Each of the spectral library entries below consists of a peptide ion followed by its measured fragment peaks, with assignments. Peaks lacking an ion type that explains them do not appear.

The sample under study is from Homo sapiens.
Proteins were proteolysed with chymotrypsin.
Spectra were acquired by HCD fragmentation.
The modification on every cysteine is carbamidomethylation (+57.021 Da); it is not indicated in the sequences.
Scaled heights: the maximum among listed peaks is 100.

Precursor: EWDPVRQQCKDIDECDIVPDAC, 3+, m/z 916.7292
179.0489 ... 22 = y1
213.0875 ... 15 = int DP
250.0863 ... 23 = y2
284.1250 ... 26 = int PDA
365.1137 ... 4 = y3
444.1565 ... 10 = y4-H2O
462.1671 ... 100 = y4
520.1364 ... 4 = int DECD
561.2355 ... 8 = y5
783.3809 ... 4 = b6
835.8862 ... 4 = b13++
1028.9310 ... 6 = b16-H2O++
1037.9365 ... 21 = b16++
1039.5002 ... 5 = b8
1085.4736 ... 3 = b17-H2O++
1094.4784 ... 11 = b17++
1135.0076 ... 5 = b18-H2O++
1144.0126 ... 18 = b18++
1199.5309 ... 4 = b9
1442.6509 ... 3 = b11
Conf.: secure, 99%

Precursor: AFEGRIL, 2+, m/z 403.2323
102.0554 ... 2 = immonium E
112.0874 ... 1 = immonium R-NH3
120.0813 ... 100 = immonium F
132.1025 ... 2 = y1
191.1186 ... 89 = a2
214.1306 ... 3 = int GR
219.1136 ... 14 = b2
245.1869 ... 3 = y2
249.1243 ... 9 = int FE-CO
277.1193 ... 4 = int FE
325.1633 ... 2 = int EGR-H2O
343.1739 ... 10 = int EGR
367.7149 ... 2 = y6++
384.2621 ... 1 = y3-NH3
401.2888 ... 1 = y3
456.2585 ... 3 = int EGRI
458.3106 ... 43 = y4
490.2430 ... 1 = int FEGR
561.2803 ... 1 = b5
569.3429 ... 11 = y5-H2O
587.3536 ... 78 = y5
734.4224 ... 8 = y6
Conf.: secure, 99%

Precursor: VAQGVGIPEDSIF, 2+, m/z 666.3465
120.0811 ... 28 = immonium F
166.0867 ... 40 = y1
171.1132 ... 8 = b2
227.1032 ... 18 = int PE
270.1819 ... 7 = int VGI
279.1710 ... 9 = y2
299.1723 ... 11 = b3
327.2037 ... 16 = int GVGI
342.1306 ... 59 = int PED
356.1939 ... 16 = b4
427.2681 ... 14 = a5
429.1630 ... 54 = int PEDS
438.2360 ... 24 = b5-NH3
455.2627 ... 22 = b5
495.2575 ... 9 = b6-NH3
512.2844 ... 22 = b6
542.2473 ... 33 = int PEDSI
597.3737 ... 26 = a7
607.3580 ... 23 = b7-H2O
608.3424 ... 20 = b7-NH3
625.3685 ... 76 = b7
689.3159 ... 8 = y6-H2O
707.3263 ... 100 = y6
1035.5127 ... 16 = b11-H2O
1053.5233 ... 18 = b11
Conf.: secure, 99%

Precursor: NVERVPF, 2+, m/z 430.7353
186.1245 ... 100 = a2
197.0929 ... 3 = b2-NH3
214.1196 ... 12 = b2
250.1359 ... 3 = b4++
263.1402 ... 72 = y2
286.1523 ... 9 = int ER
362.2090 ... 3 = y3
385.2212 ... 9 = int VER
482.2381 ... 6 = b4-NH3
484.2901 ... 3 = int VERV
499.2647 ... 20 = b4
518.3110 ... 19 = y4
570.3384 ... 10 = a5
581.3068 ... 5 = b5-NH3
598.3333 ... 10 = b5
629.3433 ... 13 = y5-H2O
647.3540 ... 80 = y5
746.4225 ... 8 = y6
Conf.: secure, 99%

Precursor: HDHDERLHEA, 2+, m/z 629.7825
225.0986 ... 100 = a2
253.0936 ... 55 = b2
503.7399 ... 22 = y8++
505.1806 ... 13 = b4
520.7376 ... 20 = b8++
585.2564 ... 13 = b9++
620.7774 ... 18 = p-H2O++
754.3856 ... 25 = y6
869.4114 ... 18 = y7
1006.4714 ... 54 = y8
1121.4976 ... 21 = y9
Conf.: secure, 99%

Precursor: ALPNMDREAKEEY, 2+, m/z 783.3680
157.1340 ... 19 = a2
182.0816 ... 6 = y1
185.1290 ... 6 = b2
212.1036 ... 6 = int PN
259.0932 ... 3 = int EE
293.1141 ... 7 = y2-H2O
422.1575 ... 2 = y3-H2O
458.1722 ... 3 = int PNMD
568.2632 ... 4 = y4
619.3054 ... 2 = b11-H2O++
628.3108 ... 8 = b11++
642.7822 ... 2 = y10++
682.3034 ... 9 = y11-H2O++
691.3087 ... 100 = y11++
692.8322 ... 9 = b12++
743.3163 ... 2 = int PNMDRE
747.8508 ... 4 = y12++
924.4445 ... 5 = y7
927.4380 ... 2 = b8
998.4752 ... 4 = b9
1039.4718 ... 4 = y8
1126.5701 ... 9 = b10
1170.5123 ... 5 = y9
1255.6130 ... 3 = b11
1284.5559 ... 6 = y10
1364.5891 ... 2 = y11-NH3
1381.6084 ... 27 = y11
Conf.: secure, 99%